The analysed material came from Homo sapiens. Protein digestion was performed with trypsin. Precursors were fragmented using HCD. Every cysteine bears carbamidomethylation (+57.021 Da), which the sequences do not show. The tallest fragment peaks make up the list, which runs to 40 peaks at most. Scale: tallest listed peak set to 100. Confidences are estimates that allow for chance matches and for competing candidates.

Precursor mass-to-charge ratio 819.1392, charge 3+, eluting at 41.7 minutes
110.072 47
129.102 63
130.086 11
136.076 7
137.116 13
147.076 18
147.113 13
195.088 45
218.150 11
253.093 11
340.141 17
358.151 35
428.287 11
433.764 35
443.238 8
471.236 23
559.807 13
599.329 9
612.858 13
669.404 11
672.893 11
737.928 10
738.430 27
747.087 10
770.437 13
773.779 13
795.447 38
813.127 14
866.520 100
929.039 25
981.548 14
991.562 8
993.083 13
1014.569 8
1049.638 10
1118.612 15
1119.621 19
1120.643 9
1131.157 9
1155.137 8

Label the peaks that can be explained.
[(866.520, "y9"), (129.102, "y1-H2O"), (110.072, "imm. H"), (195.088, "b2"), (795.447, "b14²⁺"), (358.151, "b3"), (433.764, "y9²⁺"), (929.039, "y18²⁺"), (471.236, "b4"), (1119.621, "b21²⁺"), (340.141, "b3-H2O"), (1118.612, "y11"), (813.127, "precursor-H2O³⁺"), (981.548, "y10"), (612.858, "b11²⁺"), (559.807, "y11²⁺"), (993.083, "y19²⁺"), (147.113, "y1"), (428.287, "y4"), (130.086, "y1-NH3"), (669.404, "b12²⁺"), (672.893, "y13²⁺"), (218.150, "y2"), (253.093, "internal HD"), (1049.638, "y20²⁺"), (737.928, "b13²⁺"), (1131.157, "y21²⁺"), (599.329, "b5"), (443.238, "a4"), (1155.137, "b22²⁺"), (1014.569, "b19²⁺"), (136.076, "imm. Y")]

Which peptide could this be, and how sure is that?
HGYIKGIVKDIIHDPGRGAPLAK (prob. 0.99)

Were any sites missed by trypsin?
It contains 3, located after K5, K9 and R17.

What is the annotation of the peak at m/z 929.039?
The ion y18²⁺ gives the peak at m/z 929.039; it corresponds to the last 18 residues (GIVKDIIHDPGRGAPLAK), charge 2+.

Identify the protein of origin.
Large ribosomal subunit protein uL2 (RPL8, P62917), residues 38 to 60.

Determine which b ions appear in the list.
b2, b3, b4, b5, b11, b12, b13, b14, b19, b21 and b22.